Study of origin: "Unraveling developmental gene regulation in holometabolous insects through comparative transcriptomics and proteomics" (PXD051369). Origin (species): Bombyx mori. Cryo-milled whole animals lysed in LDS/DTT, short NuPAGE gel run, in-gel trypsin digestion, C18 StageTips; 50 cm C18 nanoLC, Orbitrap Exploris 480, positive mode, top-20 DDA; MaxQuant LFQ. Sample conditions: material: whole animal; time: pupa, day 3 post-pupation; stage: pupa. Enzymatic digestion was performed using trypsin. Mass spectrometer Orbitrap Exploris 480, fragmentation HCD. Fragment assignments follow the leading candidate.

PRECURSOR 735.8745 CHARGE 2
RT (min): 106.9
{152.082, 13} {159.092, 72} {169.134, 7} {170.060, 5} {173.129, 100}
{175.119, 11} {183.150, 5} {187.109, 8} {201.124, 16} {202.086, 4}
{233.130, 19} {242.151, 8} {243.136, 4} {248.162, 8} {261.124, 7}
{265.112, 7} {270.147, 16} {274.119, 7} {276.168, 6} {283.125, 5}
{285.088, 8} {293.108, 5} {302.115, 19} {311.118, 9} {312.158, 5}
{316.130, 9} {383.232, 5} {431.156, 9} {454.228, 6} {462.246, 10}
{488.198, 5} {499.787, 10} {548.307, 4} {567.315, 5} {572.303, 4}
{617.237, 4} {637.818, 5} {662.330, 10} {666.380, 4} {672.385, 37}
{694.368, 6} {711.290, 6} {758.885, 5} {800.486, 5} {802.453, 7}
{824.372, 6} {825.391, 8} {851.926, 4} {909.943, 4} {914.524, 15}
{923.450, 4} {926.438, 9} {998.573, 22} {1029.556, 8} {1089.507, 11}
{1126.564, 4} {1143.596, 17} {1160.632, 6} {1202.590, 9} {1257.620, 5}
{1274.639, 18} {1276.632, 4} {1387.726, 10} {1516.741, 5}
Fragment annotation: 248.162 (y2 +TK), 548.307 (y5 +SNV), 1160.632 (y10), 311.118 (b2 +(ac)-HM), 711.290 (b5 +VDW), 824.372 (b6 +I), 923.450 (b7 +V), 1143.596 (y10-NH3), 572.303 (y10-NH3^2), 1274.639 (y11-NH3), 637.818 (y11-NH3^2), 293.108 (b2-H2O), 152.082 (a1), 283.125 (a2), 159.092 (imm W)
Peptide: (ac)-HMVDWIVSNVTK - 0.25; else none of these - 0.75
Precursor neutral mass: 1469.734 Da